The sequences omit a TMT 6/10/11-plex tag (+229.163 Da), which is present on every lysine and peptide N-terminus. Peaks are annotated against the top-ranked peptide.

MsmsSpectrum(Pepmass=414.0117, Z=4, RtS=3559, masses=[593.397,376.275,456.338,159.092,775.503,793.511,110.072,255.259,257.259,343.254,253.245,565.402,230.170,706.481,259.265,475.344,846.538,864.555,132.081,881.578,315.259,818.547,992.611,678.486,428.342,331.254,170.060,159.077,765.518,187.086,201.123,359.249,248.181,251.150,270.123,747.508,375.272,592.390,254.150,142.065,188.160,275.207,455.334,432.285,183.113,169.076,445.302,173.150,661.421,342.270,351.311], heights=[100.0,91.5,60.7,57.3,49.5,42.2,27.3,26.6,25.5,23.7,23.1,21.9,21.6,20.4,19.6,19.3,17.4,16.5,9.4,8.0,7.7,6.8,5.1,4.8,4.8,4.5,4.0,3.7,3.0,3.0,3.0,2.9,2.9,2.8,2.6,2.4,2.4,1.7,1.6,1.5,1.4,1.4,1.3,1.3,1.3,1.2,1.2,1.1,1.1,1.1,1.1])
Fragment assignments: 376.275 (y1), 475.344 (y2), 661.421 (y3), 343.254 (b1), 456.338 (b2), 593.397 (b3), 706.481 (b4), 793.511 (b5), 864.555 (b6), 992.611 (b7), 359.249 (y1-NH3), 775.503 (b5-H2O), 846.538 (b6-H2O), 315.259 (a1), 428.342 (a2), 565.402 (a3), 678.486 (a4), 765.518 (a5), 159.077 (internal SA), 183.113 (internal LS-H2O), 201.123 (internal LS), 251.150 (internal LH), 110.072 (Imm-H), 159.092 (Imm-W), 230.170 (tag ion)
Suggested sequence: LLHLSAQWVK
Confidence in the match: very strong
Modifications: only the fixed ones; Bond coverage: 9 of 9; Neutral mass: 1652.018 Da; Order not fixed by the main ion series: none

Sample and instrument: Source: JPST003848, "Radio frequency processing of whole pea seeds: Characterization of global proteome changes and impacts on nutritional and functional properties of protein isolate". Derived from Lathyrus oleraceus subsp. oleraceus. Recorded for this sample: material: seed protein isolate. For digestion, trypsin was used. The measurements were made on Q Exactive.